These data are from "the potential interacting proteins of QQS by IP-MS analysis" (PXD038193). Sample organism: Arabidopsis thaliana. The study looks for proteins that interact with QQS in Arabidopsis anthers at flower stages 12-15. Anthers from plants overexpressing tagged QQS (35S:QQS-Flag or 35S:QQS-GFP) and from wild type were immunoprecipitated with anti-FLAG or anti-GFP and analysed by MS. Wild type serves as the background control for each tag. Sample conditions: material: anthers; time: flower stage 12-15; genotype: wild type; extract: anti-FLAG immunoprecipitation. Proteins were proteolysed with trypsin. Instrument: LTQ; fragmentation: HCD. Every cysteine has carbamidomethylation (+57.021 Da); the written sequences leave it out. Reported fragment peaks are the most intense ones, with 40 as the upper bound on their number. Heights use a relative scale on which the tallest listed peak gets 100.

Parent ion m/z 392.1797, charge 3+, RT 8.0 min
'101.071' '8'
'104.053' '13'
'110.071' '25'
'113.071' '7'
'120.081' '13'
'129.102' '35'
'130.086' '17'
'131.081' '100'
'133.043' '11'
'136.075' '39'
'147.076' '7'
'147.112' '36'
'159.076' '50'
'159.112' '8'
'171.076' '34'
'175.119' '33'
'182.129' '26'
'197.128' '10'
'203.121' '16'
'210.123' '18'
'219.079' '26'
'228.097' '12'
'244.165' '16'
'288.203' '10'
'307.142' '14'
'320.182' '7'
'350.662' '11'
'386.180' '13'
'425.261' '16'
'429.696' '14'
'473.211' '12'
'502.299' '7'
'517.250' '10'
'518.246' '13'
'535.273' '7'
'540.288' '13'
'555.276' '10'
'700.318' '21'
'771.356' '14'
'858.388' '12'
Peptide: SAASSACDHIR
Est. probability: 0.99
Chemical formula: C45H75N17O18S; Calculated mass: 1173.5197 Da; Backbone bonds with an ion: 9 of 10; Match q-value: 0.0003; Observed mass: 1173.517 Da
Interpreted peaks:
'101.071' '8' (?)
'104.053' '13' (?)
'110.071' '25' (immonium H)
'113.071' '7' (?)
'120.081' '13' (?)
'129.102' '35' (?)
'130.086' '17' (?)
'131.081' '100' (a2)
'133.043' '11' (immonium C(cam))
'136.075' '39' (?)
'147.076' '7' (?)
'147.112' '36' (?)
'159.076' '50' (b2)
'159.112' '8' (?)
'171.076' '34' (?)
'175.119' '33' (y1)
'182.129' '26' (?)
'197.128' '10' (?)
'203.121' '16' (?)
'210.123' '18' (?)
'219.079' '26' (?)
'228.097' '12' (?)
'244.165' '16' (?)
'288.203' '10' (y2)
'307.142' '14' (?)
'320.182' '7' (?)
'350.662' '11' (y5(2+))
'386.180' '13' (y6(2+))
'425.261' '16' (y3)
'429.696' '14' (y7(2+))
'473.211' '12' (y8(2+))
'502.299' '7' (?)
'517.250' '10' (?)
'518.246' '13' (?)
'535.273' '7' (?)
'540.288' '13' (y4)
'555.276' '10' (?)
'700.318' '21' (y5)
'771.356' '14' (y6)
'858.388' '12' (y7)